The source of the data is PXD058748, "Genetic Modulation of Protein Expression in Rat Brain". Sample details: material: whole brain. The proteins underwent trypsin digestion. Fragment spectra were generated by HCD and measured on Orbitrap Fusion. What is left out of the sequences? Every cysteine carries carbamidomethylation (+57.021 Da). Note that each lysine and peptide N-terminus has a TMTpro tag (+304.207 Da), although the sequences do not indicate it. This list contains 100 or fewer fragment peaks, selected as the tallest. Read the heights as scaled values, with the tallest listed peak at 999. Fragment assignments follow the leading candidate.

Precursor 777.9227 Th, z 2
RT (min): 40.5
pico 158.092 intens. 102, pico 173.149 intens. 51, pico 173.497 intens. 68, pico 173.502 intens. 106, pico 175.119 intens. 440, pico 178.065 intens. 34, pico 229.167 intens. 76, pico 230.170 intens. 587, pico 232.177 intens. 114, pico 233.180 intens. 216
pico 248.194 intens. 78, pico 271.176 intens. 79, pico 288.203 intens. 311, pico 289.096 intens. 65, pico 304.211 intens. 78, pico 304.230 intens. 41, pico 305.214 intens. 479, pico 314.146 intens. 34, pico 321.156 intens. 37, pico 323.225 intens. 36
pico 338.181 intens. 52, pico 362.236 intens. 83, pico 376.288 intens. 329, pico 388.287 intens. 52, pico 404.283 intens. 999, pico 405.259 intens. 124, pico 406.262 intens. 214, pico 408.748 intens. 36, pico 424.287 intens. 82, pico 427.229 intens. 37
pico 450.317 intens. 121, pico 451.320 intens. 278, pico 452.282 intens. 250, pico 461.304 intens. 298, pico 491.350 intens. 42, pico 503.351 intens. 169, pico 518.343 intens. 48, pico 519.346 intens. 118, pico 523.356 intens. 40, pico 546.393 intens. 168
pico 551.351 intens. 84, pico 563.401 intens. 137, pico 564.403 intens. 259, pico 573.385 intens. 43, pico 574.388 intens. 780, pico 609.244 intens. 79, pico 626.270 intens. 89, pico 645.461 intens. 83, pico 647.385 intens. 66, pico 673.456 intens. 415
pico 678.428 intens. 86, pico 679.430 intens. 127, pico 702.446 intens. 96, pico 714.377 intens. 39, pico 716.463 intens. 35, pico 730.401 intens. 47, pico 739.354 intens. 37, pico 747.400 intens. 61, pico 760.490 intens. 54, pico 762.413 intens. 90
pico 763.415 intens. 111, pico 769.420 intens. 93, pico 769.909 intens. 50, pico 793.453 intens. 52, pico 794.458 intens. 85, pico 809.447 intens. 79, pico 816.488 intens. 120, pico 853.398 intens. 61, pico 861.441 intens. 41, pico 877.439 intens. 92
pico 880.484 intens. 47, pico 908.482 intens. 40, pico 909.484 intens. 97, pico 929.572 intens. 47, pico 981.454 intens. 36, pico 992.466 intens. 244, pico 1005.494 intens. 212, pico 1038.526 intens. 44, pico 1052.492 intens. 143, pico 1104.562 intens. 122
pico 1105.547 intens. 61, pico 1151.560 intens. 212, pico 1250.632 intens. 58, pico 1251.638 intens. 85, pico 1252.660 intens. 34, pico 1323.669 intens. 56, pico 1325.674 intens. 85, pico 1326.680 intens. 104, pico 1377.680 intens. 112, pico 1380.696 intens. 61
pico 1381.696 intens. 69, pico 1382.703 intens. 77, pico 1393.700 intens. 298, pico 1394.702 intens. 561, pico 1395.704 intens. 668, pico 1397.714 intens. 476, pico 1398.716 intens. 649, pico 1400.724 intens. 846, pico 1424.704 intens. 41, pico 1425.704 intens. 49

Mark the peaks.
175.119 y(1)
338.181 y(2)
626.270 y(4)
739.354 y(5)
853.398 y(6)
981.454 y(7)
1052.492 y(8)
1151.560 y(9)
404.283 b(1)
503.351 b(2)
574.388 b(3)
702.446 b(4)
816.488 b(5)
929.572 b(6)
158.092 y(1)-17
321.156 y(2)-17
609.244 y(4)-17
376.288 a(1)
546.393 a(3)
314.146 int(AQN)
427.229 int(AQNI)
305.214 cleaved tag

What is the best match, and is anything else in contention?
VVAQNICQYR [high, 99%]

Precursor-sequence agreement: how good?
From the calculated m/z, 777.9227, an error of 0.0 ppm follows.